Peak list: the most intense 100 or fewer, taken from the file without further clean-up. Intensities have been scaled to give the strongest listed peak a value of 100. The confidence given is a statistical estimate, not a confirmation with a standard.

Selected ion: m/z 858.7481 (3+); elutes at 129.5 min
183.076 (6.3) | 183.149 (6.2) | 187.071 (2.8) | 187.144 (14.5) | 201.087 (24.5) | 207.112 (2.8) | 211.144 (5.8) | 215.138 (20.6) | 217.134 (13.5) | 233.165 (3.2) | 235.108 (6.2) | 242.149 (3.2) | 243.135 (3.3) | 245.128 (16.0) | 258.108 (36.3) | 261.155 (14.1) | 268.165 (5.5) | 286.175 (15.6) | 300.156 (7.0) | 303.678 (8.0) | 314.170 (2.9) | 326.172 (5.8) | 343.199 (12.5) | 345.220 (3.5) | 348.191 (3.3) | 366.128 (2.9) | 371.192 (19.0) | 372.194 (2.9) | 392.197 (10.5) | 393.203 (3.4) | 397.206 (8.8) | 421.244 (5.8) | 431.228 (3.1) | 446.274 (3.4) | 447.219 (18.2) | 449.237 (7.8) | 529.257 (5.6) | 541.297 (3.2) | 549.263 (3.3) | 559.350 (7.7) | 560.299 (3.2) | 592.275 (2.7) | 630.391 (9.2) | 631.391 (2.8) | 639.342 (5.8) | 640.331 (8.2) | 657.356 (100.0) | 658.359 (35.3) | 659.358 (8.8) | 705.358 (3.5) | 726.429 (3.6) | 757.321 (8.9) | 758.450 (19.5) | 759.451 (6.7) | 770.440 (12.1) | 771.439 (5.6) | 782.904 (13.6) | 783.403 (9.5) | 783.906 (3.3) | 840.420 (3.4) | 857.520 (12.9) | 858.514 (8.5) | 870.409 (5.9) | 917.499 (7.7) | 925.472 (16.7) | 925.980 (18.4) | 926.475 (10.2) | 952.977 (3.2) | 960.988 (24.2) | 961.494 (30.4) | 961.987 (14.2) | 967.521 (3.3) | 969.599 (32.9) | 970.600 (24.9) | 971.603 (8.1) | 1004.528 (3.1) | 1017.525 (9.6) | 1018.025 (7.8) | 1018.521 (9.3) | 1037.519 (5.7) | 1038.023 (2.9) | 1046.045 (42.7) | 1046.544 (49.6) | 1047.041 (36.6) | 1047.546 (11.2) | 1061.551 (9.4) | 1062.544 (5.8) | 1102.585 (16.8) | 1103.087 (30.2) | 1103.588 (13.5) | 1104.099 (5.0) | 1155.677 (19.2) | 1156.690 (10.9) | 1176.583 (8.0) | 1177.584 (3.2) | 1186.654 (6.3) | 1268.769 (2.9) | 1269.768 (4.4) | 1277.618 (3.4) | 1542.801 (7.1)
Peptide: EALPFFYSDLNTDGSFIPLGENK [0.99]
Chemical formula: C119H172N26O38; Calculated monoisotopic mass: 2573.2326 Da; Precursor mass error: -3.9 ppm; Bond coverage: 13 of 22; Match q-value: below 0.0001; Observed mass: 2573.222 Da
Marked peaks: b2-18 183.076; b2 201.087; y2 261.155; int(PLG) 268.165; a3 286.175; int(LGE) 300.156; b3 314.170; int(SFI) 348.191; int(YSD) 366.128; int(PFF) 392.197; int(PFF) iso1 393.203; int(PLGE) 397.206; y4 447.219; y5 560.299; y6-18 639.342; y6-17 640.331; y6 657.356; y6 iso1 658.359; y6 iso2 659.358; b6 705.358; int(PFFYSD) 757.321; y7 770.440; y7 iso1 771.439; y8 917.499; y9 1004.528; y10 1061.551; y11 1176.583; y11 iso1 1177.584; y12 1277.618

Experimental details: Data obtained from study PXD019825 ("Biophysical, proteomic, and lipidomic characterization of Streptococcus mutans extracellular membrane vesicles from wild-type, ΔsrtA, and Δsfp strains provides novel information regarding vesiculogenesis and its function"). The analysed material came from Streptococcus mutans serotype C. Proteolytic enzyme: trypsin. Instrument used: Q Exactive HF.